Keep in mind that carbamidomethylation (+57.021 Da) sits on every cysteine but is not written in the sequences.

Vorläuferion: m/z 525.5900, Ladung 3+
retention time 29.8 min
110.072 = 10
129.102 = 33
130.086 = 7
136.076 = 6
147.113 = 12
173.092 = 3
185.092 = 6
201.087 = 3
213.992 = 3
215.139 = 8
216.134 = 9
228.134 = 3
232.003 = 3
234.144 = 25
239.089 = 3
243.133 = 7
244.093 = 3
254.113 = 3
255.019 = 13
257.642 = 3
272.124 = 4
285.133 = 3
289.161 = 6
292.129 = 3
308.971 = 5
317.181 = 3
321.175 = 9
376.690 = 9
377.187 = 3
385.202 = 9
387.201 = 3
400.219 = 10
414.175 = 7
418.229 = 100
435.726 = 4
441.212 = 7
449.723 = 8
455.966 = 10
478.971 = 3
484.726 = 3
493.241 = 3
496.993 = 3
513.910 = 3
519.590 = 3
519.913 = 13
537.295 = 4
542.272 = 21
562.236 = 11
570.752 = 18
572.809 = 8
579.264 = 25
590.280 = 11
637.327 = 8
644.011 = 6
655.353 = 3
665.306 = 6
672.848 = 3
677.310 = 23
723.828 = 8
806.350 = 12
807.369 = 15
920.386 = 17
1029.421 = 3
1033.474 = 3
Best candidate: KEFHLNESGDPSSK
Confidence in the match: 0.90
Other contenders: nothing close
Chemical formula: C67H103N19O25
Calculated mass: 1573.7372 Da
Error: +6.9 ppm
Explained intensity: 73%
Bond coverage: 10 of 13
Peak assignments:
147.113  y1
234.144  y2
321.175  y3
418.229  y4
590.280  y6
677.310  y7
806.350  y8
920.386  y9
1033.474  y10
723.828  y13 2+
542.272  b4
655.353  b5
385.202  b6 2+
449.723  b7 2+
493.241  b8 2+
579.264  b10 2+
129.102  y1-H2O
130.086  y1-NH3
216.134  y2-H2O
400.219  y4-H2O
387.201  b3-H2O
376.690  b6-NH3 2+
441.212  b7-NH3 2+
484.726  b8-NH3 2+
570.752  b10-NH3 2+
519.913  parent-NH3 3+
185.092  internal-PS
228.134  internal-LN
244.093  internal-NE
254.113  internal-PSS-H2O
272.124  internal-PSS
285.133  internal-FH
414.175  internal-EFH
110.072  immonium H

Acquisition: Origin (species): Homo sapiens. The method of fragmentation was HCD.